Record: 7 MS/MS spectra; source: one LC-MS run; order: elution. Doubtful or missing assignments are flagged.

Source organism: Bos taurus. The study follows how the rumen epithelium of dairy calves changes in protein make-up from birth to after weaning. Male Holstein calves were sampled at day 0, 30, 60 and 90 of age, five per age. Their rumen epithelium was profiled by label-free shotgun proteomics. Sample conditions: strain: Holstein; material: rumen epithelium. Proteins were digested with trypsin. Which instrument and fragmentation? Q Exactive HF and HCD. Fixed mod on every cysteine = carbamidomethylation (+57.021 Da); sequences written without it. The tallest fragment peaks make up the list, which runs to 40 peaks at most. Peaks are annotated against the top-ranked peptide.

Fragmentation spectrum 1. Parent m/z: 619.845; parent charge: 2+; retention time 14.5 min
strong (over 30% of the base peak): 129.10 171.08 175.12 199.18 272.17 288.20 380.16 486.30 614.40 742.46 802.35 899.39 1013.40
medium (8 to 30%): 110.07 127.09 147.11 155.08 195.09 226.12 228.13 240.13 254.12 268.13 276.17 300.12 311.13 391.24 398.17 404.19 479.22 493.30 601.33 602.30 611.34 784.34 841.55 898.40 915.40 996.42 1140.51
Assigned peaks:
- 175.12: y(1) +R
- 276.17: y(2) +T
- 486.30: y(4) +PL
- 614.40: y(5) +K
- 742.46: y(6) +Q
- 493.30: y(9)²⁺ +GSV
- 254.12: b(3) +(pyro)-QAA
- 311.13: b(4) +G
- 398.17: b(5) +S
- 380.16: b(5)-H2O
- 479.22: b(6)-H2O
- 155.08: a(2)
- 226.12: a(3)
Suggested sequence: (pyro)-QAAGSVQKPLTR - 0.99
Calculated mass: 1237.6779 Da
Matched intensity: 36%
Bond coverage: 8 of 11

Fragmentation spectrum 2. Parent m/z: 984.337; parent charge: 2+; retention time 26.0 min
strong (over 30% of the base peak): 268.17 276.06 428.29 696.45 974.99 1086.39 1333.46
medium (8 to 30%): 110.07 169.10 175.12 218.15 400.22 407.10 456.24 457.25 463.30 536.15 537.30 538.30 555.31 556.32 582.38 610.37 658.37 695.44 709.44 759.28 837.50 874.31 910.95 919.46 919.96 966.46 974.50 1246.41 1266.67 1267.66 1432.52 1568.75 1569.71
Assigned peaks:
- 175.12: y(1) +R
- 759.28: y(5)
- 874.31: y(6) +D
- 1086.39: y(8) +PD
- 1246.41: y(9) +C
- 1333.46: y(10) +S
- 1432.52: y(11) +V
- 276.06: b(2) +CD
- 407.10: b(3) +M
- 536.15: b(4) +E
Suggested sequence: CDMEVSCPDDYTCCR - 0.99
Calculated mass: 1966.6624 Da
Matched intensity: 33%
Bond coverage: 9 of 14

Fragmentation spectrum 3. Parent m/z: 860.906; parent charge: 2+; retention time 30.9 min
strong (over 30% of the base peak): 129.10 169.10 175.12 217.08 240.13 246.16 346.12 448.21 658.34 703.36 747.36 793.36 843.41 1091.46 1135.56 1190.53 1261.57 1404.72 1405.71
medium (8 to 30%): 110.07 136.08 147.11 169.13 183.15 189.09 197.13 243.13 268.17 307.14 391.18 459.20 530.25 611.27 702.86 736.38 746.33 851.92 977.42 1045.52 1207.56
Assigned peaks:
- 147.11: y(1) +K
- 307.14: y(2) +C
- 793.36: y(7)
- 129.10: y(1)-H2O
- 197.13: b(2)-H2O
- 268.17: b(3)-H2O
- 1135.56: b(11)-H2O
- 851.92: precursor-H2O²⁺
- 110.07: H immonium
- 136.08: Y immonium
Suggested sequence: LTALDYHNPAGFNCK - 0.60
Probably mixed in: SEELAVNDDLADSDAR, charge 2, m/z 860.39; its peaks: y(1) 175.12, b(2) 217.08, y(2) 246.16, b(3) 346.12, y(4) 448.21, b(5) 530.25, y(7) 747.36, y(9) 977.42, y(10) 1091.46, y(11) 1190.53, y(12) 1261.57

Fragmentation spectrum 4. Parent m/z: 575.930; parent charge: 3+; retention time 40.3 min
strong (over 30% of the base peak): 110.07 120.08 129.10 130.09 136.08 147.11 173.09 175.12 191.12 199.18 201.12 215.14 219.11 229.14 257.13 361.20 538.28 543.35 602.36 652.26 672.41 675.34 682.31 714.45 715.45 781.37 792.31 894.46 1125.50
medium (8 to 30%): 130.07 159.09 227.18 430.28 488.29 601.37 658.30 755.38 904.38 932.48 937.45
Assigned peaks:
- 147.11: y(1) +K
- 538.28: y(4) +DYL
- 675.34: y(5) +H
- 937.45: y(7) +DF
- 1125.50: y(9) +GM
- 658.30: b(6)
- 904.38: b(8) +MD
- 652.26: b(11)²⁺ +FHD
- 129.10: y(1)-H2O
- 130.09: y(1)-NH3
- 110.07: H immonium
- 120.08: F immonium
- 136.08: Y immonium
Suggested sequence: KDDLEGMDFHDYLK - 0.99
Calculated mass: 1724.7716 Da
Matched intensity: 40%
Bond coverage: 8 of 13

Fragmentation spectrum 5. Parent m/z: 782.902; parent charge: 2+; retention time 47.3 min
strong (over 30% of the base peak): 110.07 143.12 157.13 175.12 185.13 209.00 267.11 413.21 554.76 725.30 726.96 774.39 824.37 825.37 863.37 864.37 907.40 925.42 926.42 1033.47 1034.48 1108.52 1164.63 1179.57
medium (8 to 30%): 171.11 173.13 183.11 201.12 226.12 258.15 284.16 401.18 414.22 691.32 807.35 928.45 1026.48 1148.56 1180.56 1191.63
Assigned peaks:
- 175.12: y(1) +R
- 1164.63: y(10)
- 401.18: b(3) +RED
- 774.39: precursor-NH3²⁺
Suggested sequence: REDLEETFISLGR - 0.60
Probably mixed in: ALCNHEVTVTAIGIGDMFHEK, charge 3, m/z 781.39; its peaks: b(2) 185.13, y(3) 413.21, b(6) 725.30, b(7) 824.37, y(7) 863.37, b(8) 925.42, y(9) 1033.47

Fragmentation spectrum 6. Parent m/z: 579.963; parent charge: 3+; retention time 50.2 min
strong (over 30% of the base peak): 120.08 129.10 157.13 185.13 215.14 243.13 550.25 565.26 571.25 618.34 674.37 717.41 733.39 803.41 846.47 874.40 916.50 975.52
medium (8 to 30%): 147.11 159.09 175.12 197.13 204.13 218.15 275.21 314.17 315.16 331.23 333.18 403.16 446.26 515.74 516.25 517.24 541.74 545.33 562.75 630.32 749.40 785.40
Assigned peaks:
- 147.11: y(1) +K
- 275.21: y(2) +K
- 618.34: y(5) +DDL
- 717.41: y(6) +V
- 517.24: b(4)
- 630.32: b(5) +L
- 874.40: b(7) +ED
- 129.10: y(1)-H2O
- 846.47: y(7)-H2O
- 120.08: F immonium
Suggested sequence: KLCDLEDFVDDLKK - 0.99
Calculated mass: 1736.8655 Da
Matched intensity: 26%
Bond coverage: 7 of 13

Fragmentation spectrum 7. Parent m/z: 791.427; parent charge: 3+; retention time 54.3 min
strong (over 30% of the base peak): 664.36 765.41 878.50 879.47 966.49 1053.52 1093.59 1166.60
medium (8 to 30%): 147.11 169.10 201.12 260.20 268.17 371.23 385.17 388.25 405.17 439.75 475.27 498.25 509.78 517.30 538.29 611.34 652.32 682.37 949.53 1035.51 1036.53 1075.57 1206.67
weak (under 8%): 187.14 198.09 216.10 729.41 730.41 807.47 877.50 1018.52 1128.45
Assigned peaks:
- 147.11: y(1) +K
- 260.20: y(2) +L
- 388.25: y(3) +Q
- 517.30: y(4) +E
- 664.36: y(5) +F
- 966.49: y(8) +SSQ
- 1053.52: y(9) +S
- 1166.60: y(10) +L
- 169.10: b(2) +AP
- 268.17: b(3) +V
- 652.32: b(7)
- 765.41: b(8) +L
- 878.50: b(9) +L
- 949.53: b(10) +A
- 1093.59: b(12) +SG
- 1206.67: b(13) +I
- 371.23: y(3)-NH3
- 1035.51: y(9)-H2O
- 1075.57: b(12)-H2O
- 198.09: int SQ-H2O
- 201.12: int LS
- 216.10: int SQ
- 385.17: int PASE
- 405.17: int QFE
- 498.25: int PASEL
- 611.34: int PASELL
Suggested sequence: APVPASELLASGILSSSQFEQLK - 0.98
Calculated mass: 2371.2635 Da
Matched intensity: 77%
Bond coverage: 15 of 22